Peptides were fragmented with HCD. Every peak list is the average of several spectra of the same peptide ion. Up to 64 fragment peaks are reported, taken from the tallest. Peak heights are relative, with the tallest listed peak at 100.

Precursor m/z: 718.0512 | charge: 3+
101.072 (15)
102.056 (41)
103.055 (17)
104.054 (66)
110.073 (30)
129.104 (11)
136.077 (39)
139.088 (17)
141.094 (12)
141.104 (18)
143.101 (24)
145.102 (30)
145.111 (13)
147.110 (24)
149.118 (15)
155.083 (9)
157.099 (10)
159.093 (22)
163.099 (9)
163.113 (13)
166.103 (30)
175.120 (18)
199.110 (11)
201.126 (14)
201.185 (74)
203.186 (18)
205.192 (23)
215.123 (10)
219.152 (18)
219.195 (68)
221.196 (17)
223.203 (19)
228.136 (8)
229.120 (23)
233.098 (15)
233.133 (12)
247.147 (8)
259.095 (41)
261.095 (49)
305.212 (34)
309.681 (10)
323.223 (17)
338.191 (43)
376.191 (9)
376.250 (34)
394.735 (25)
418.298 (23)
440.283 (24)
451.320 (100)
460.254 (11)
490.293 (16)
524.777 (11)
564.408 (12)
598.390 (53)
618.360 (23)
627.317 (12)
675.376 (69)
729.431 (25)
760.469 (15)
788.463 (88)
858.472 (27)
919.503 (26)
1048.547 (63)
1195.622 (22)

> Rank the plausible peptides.
1. [+304.2054]-ANQGIMEFVEMFK[+304.2054], firm, 99%

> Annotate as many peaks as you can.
{"y1 +K[+304.2054]": 451.32, "y2 +F": 598.39, "y3 +M": 729.43, "y4 +E": 858.47, "b1 +[+304.2054]-A": 376.25, "b2 +N": 490.29, "b3 +Q": 618.36, "b4 +G": 675.38, "b5 +I": 788.46, "b6 +M": 919.50, "b7 +E": 1048.55, "b8 +F": 1195.62, "a5": 760.47, "int EFV": 376.19, "immonium Q": 101.07, "immonium E": 102.06, "immonium M": 104.05, "whole tag": 305.21}

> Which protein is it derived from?
Serine/threonine kinase YeaG (yeaG, P0ACY3), residues 254 to 266.